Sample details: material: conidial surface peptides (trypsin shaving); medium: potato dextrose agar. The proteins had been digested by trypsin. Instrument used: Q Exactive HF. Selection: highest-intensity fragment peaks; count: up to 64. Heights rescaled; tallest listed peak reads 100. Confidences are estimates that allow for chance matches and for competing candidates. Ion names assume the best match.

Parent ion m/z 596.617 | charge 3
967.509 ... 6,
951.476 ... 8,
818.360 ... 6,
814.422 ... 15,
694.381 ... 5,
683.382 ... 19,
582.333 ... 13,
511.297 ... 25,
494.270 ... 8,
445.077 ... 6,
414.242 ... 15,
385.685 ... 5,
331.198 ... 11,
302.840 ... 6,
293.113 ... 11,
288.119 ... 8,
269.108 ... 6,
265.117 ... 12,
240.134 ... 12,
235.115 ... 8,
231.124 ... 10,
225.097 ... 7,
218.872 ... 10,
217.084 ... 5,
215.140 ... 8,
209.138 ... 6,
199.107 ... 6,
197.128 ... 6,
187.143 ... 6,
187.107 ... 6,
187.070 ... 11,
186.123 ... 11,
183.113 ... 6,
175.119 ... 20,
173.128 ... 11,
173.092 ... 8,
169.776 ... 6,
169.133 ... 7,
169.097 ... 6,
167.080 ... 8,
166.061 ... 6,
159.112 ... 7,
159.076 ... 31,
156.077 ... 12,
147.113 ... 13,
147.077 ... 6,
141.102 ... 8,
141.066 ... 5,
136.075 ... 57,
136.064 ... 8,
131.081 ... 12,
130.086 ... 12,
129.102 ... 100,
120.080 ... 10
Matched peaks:
y1 +R 175.119
y4 +PAA 414.242
y5 +P 511.297
y6 +A 582.333
y7 +T 683.382
y8 +M 814.422
y9 +H 951.476
b2 +TG 159.076
b3 +E 288.119
y5-NH3 494.270
b2-H2O 141.066
a2 131.081
int(PAA) 240.134
immonium Y 136.075
Candidate peptides: {"TGEYEEKHMTAPPAAR": 0.99}
Modifications: none
Molecular formula: C76H118N22O26S
Share of listed intensity explained: 38%
Precursor neutral mass: 1786.829 Da
Residues whose order the peaks leave open: T1-G2, Y4-K7, P13-A15